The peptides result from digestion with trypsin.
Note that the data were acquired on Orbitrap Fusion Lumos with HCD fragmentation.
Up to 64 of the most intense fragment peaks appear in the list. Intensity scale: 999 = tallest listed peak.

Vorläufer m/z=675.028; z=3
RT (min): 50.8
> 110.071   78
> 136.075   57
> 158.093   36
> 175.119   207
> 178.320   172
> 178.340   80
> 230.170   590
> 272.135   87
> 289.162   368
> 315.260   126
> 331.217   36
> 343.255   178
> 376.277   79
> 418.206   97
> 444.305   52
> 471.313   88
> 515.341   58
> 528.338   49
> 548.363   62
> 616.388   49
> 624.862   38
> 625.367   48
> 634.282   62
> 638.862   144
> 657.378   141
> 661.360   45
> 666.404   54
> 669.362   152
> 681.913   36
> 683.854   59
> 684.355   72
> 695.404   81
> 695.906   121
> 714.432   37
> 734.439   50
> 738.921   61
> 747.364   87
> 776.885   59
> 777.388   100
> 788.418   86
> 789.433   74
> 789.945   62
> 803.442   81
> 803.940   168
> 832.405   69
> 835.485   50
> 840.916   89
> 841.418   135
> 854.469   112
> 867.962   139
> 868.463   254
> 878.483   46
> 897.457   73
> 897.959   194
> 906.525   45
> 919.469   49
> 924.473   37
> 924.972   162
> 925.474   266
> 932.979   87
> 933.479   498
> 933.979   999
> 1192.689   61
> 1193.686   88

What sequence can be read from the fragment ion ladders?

With a charge of 3+, the precursor at m/z 675.028 amounts to 2022.062 Da as a neutral molecule.

From a start of water plus a proton (19.018), the y ions read from the C-terminal end:
y1 175.119: +156.101 = R
y2 289.162: +114.043 = N
y3 418.206: +129.044 = E
y5 634.282: +216.076 = a gap, perhaps D + T, or E + S
y6 747.364: +113.082 = L/I
Subtract the last y ion from the whole peptide (MH+): 1275.71 = an unresolved gap

Beginning at a proton (1.007), read the b ions from the N-terminus:
b1 343.255: +342.248 = L/I with the terminal +229.16
b2 471.313: +128.058 = Q
b3 528.338: +57.025 = G
b4 657.378: +129.040 = E
b5 788.418: +131.040 = M

Joining the ladders at b 788.418 and y 747.364: 488.29 = a gap, perhaps K(+229.16) + M

From these steps alone: [+229.1629]-LQGEM[488.29]L[216.076]ENR. Each L may be isoleucine.

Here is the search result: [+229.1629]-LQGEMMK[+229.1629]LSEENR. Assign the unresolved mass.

488.29: MK[+229.1629], 488.298 by calculation
216.076: SE, 216.075 by calculation
Calculated mass 2022.064 Da; observed 2022.062 Da.

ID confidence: 99%
Ion assignments:
| m/z | ion |
|---|---|
| 158.093 | y1-NH3 |
| 175.119 | y1 |
| 230.170 | intact tag |
| 272.135 | y2-NH3 |
| 289.162 | y2 |
| 315.260 | a1 |
| 343.255 | b1 |
| 418.206 | y3 |
| 471.313 | b2 |
| 528.338 | b3 |
| 634.282 | y5 |
| 638.862 | b7 2+ |
| 657.378 | b4 |
| 683.854 | y9 2+ |
| 684.355 | y9 2+ iso1 |
| 695.404 | b8 2+ |
| 695.906 | b8 2+ iso1 |
| 738.921 | b9 2+ |
| 747.364 | y6 |
| 776.885 | y11 2+ |
| 777.388 | y11 2+ iso1 |
| 788.418 | b5 |
| 803.442 | b10 2+ |
| 832.405 | y12-NH3 2+ |
| 840.916 | y12 2+ |
| 841.418 | y12 2+ iso1 |
| 867.962 | b11 2+ |
| 868.463 | b11 2+ iso1 |